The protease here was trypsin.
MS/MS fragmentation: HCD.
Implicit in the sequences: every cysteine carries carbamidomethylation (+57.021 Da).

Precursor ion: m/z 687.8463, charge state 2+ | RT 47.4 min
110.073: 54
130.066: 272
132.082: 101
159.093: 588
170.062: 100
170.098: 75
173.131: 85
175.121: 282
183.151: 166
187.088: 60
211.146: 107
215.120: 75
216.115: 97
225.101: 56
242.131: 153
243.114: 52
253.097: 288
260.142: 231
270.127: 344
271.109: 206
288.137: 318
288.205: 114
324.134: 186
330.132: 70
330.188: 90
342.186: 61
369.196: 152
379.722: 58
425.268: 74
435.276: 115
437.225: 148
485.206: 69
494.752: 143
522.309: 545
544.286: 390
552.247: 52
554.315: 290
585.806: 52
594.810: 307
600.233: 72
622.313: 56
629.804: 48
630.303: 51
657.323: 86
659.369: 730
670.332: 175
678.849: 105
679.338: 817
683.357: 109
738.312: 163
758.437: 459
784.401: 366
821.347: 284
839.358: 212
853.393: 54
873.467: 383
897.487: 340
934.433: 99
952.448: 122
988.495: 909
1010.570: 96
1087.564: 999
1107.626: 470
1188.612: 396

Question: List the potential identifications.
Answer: WTVDDVHSFIR
P(correct): 99%
Next best: -

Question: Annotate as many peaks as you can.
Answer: y1 175.12, y2 288.21, y3 435.28, y4 522.31, y5 659.37, y5(2+) 330.19, y6 758.44, y6(2+) 379.72, y7 873.47, y8 988.50, y8(2+) 494.75, y9 1087.56, y9(2+) 544.29, y10 1188.61, y10(2+) 594.81, b2 288.14, b7 853.39, y10-H2O(2+) 585.81, b2-H2O 270.13, b3-H2O 369.20, a2 260.14, p-H2O(2+) 678.85, p-NH3(2+) 679.34, int HS 225.10, int VDD 330.13, imm(H) 110.07, imm(W) 159.09
Probably co-isolated: DHAIDGETLPLLTEEHLR, 3+, precursor 687.02. Ions: b2 253.10, b3 324.13, y3 425.27, b5 552.25, y5 683.36, b7 738.31, y6 784.40, b8 839.36, y7 897.49, b9 952.45, y8 1010.57, y9 1107.63